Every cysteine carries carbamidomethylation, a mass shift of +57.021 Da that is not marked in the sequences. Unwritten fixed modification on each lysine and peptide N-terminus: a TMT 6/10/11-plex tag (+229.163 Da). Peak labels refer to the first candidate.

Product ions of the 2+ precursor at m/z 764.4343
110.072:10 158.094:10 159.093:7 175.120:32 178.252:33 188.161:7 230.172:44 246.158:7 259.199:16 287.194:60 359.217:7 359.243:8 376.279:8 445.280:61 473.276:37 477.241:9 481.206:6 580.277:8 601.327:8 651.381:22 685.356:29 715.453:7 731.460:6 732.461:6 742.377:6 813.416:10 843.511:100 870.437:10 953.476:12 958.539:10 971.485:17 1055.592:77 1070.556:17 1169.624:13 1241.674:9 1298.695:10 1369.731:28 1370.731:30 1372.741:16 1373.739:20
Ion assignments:
| m/z | ion |
|---|---|
| 175.120 | y1 +R |
| 246.158 | y2 +A |
| 359.243 | y3 +L |
| 715.453 | y7 |
| 843.511 | y9 +GA |
| 958.539 | y10 +D |
| 1055.592 | y11 +P |
| 1241.674 | y12 +W |
| 287.194 | b1 +G |
| 473.276 | b2 +W |
| 685.356 | b4 +PD |
| 742.377 | b5 +G |
| 813.416 | b6 +A |
| 870.437 | b7 +G |
| 971.485 | b8 +T |
| 1070.556 | b9 +V |
| 1169.624 | b10 +V |
| 158.094 | y1-NH3 |
| 953.476 | b8-H2O |
| 259.199 | a1 |
| 445.280 | a2 |
| 159.093 | imm. W |
| 230.172 | intact tag |
Proposed sequence: GWPDGAGTVVLAR (confident, 99%)
PTMs: only the fixed ones
Elemental formula: C66[13C]4H111N18[15N]O19
Matched intensity: 72%
Cleavages seen: 12 of 12
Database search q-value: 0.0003
Protein match: Putative cell wall binding repeat 2-containing protein (Dhaf_4506, B8FWK9)
Position in protein: 312-324
Neutral mass: 1526.854 Da

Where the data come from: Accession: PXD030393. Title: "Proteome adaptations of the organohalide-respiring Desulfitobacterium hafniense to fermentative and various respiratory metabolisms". The biological source of the sample is Desulfitobacterium hafniense DCB-2. The sample: strain: DCB-2; material: cells; extract: OFF-Gel peptide fraction; fraction: 05. Protease for the digest: trypsin. These are HCD spectra acquired on Orbitrap Fusion Lumos.